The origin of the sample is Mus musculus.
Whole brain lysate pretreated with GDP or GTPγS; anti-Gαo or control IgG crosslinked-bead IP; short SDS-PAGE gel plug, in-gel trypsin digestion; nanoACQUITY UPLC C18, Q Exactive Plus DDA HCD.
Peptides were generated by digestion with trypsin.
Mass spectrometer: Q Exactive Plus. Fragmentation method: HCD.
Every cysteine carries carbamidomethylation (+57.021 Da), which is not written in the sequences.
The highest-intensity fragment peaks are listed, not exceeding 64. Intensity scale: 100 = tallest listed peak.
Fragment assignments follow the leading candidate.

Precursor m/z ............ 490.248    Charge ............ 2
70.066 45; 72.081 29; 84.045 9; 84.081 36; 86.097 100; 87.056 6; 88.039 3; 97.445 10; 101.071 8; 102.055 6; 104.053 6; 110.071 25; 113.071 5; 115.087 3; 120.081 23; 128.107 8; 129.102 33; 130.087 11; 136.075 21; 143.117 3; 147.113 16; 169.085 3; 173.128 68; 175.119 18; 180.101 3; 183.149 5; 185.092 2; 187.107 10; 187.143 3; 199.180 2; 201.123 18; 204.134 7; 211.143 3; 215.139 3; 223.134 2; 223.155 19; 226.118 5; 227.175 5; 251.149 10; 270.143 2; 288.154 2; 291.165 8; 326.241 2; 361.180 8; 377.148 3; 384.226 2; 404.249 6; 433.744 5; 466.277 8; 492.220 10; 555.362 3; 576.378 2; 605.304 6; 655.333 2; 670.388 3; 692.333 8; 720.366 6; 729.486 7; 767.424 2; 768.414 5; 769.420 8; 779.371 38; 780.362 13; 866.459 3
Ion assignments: imm(E-H2O) = 84.05 | imm(L/I) = 86.10 | imm(E) = 102.06 | imm(M) = 104.05 | a2 = 173.13 | y1 = 175.12 | b2 = 201.12 | b3-H2O = 270.14 | b3 = 288.15 | y3 = 361.18 | y4 = 492.22 | y5 = 605.30 | y6 = 692.33 | y7 = 779.37
Assignment: SLSSLMGER
ID confidence: high, 99%
Matched intensity: 40%
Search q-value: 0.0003
Protein's organism: Mus musculus
Measured neutral mass: 978.481 Da